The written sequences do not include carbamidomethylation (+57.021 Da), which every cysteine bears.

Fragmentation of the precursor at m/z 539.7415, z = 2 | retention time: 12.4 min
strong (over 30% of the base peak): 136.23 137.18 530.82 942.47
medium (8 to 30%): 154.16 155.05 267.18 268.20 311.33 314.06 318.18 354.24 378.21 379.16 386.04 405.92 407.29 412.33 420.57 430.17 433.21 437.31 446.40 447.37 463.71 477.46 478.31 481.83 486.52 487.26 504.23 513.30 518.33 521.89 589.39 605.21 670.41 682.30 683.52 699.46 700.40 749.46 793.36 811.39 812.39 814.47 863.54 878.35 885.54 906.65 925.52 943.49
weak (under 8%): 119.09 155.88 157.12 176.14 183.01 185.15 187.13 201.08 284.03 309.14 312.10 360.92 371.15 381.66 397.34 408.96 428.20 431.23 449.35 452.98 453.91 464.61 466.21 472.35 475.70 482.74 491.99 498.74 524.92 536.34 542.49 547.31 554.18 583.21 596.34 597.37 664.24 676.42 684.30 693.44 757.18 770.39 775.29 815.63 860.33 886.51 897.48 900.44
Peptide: EAEGSSAEYK(+8) [firm]
PTMs: a heavy SILAC label on K10; Calculated monoisotopic mass: 1077.4706 Da; Precursor mass error: -2.0 ppm; Share of listed intensity explained: 26%; Backbone bonds with an ion: 6 of 9; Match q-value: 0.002; Protein match: Nuclear autoantigenic sperm protein (NASP, P49321)
Assigned peaks: immonium Y 136.23, y1-18 137.18, y1 155.05, b2-18 183.01, b2 201.08, y2 318.18, y3-17 430.17, y3-17 13C 431.23, y4 518.33, prec-18(2+) 530.82, y5 605.21, y7 749.46, y8-18 860.33, y8 878.35

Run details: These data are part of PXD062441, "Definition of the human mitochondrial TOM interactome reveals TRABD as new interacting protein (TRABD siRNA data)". The sample analysed here came from Homo sapiens. Conditions of this sample: strain: HEK293 Flp-In T-REx; material: whole cell lysate; medium: SILAC DMEM high glucose with 10% dialyzed FBS; time: 72 h after siRNA transfection; silac mix: TRABD siRNA versus non-targeting siRNA. Digested with trypsin. Acquisition: HCD on Orbitrap Ascend. MS2 resolution: low (0.5 m/z tolerance).